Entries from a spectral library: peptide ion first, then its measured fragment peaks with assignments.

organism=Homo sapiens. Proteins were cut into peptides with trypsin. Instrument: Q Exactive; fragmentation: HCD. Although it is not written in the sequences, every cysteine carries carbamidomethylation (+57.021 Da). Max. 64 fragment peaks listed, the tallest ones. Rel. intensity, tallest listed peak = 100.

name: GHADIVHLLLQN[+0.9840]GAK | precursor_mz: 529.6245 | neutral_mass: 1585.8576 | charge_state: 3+
101.07 = 13 imm Q
102.06 = 9
110.07 = 100 imm H
120.08 = 48
122.07 = 7
129.10 = 45 y(1)-H2O+
130.09 = 19 y(1)-NH3+
132.10 = 7
133.06 = 33
136.08 = 51
143.12 = 7
144.08 = 7
145.10 = 9
147.11 = 35 y(1)+
159.09 = 8
167.09 = 25 a(2)+
173.09 = 11
173.13 = 21
175.12 = 22
178.06 = 18
183.15 = 6
185.16 = 8
187.07 = 8 internal-AD
187.14 = 7
195.09 = 53 b(2)+
199.18 = 21 internal-LL-CO
201.12 = 21 y(2)-NH3+
204.10 = 9
215.14 = 25
227.17 = 12 internal-LL
243.13 = 16
251.15 = 8 internal-HL
260.20 = 8
266.12 = 7 b(3)+
275.17 = 21 y(3)+
281.16 = 6
288.20 = 6
300.16 = 7 internal-ADI
348.16 = 7
365.68 = 50 b(7)++
381.15 = 6 b(4)+
390.20 = 25 y(4)+
422.23 = 22 b(8)++
466.24 = 8 a(5)+
478.77 = 10 b(9)++
494.23 = 12 b(5)+
497.78 = 11 y(9)++
501.23 = 8 y(5)-NH3+
517.94 = 6
518.26 = 11
536.28 = 8
572.35 = 8
593.30 = 28 b(6)+
625.31 = 11
631.34 = 18 y(6)+
685.44 = 8
696.89 = 13 y(13)++
724.37 = 7
730.34 = 7
744.42 = 26 y(7)+
815.49 = 12
857.52 = 17
944.52 = 6
945.52 = 6
Estimated confidence: 99%

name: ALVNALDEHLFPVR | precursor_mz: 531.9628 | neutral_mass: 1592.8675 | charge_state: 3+
101.07 = 10
102.05 = 13 imm E
110.07 = 34 imm H
120.08 = 91 imm F
129.10 = 44
130.09 = 21
131.12 = 12
133.09 = 19
136.08 = 50
143.12 = 12
147.11 = 31
155.12 = 8
156.08 = 8
157.13 = 100 a(2)+
158.09 = 15 y(1)-NH3+
159.09 = 11
166.12 = 14
171.11 = 9
173.13 = 12
175.12 = 48 y(1)+
183.15 = 10
185.13 = 56 b(2)+
185.16 = 19 internal-LV-CO
186.09 = 15 internal-NA
187.11 = 10
197.13 = 12 internal-PV
199.18 = 8
201.12 = 17 internal-LD-CO
211.14 = 8
213.16 = 9 internal-LV
214.12 = 17 internal-VN
215.14 = 16
229.12 = 18 internal-LD
233.16 = 8
242.15 = 20
243.13 = 8
244.17 = 7
285.15 = 12 internal-VNA
322.19 = 16
340.13 = 9
371.24 = 32 y(3)+
384.73 = 12 y(6)++
446.77 = 9
469.17 = 10
482.31 = 38
488.80 = 7
489.30 = 28
500.73 = 31
518.31 = 31 y(4)+
563.30 = 10 y(9)++
598.82 = 16 y(10)++
631.39 = 18 y(5)+
639.31 = 9
647.33 = 12 y(11)-NH3++
655.85 = 31 y(11)++
705.38 = 16 y(12)++
708.36 = 10
732.39 = 10
768.45 = 13 y(6)+
818.41 = 10
821.45 = 19
978.46 = 9
1012.52 = 20 y(8)+
1013.51 = 12
Estimated confidence: 99%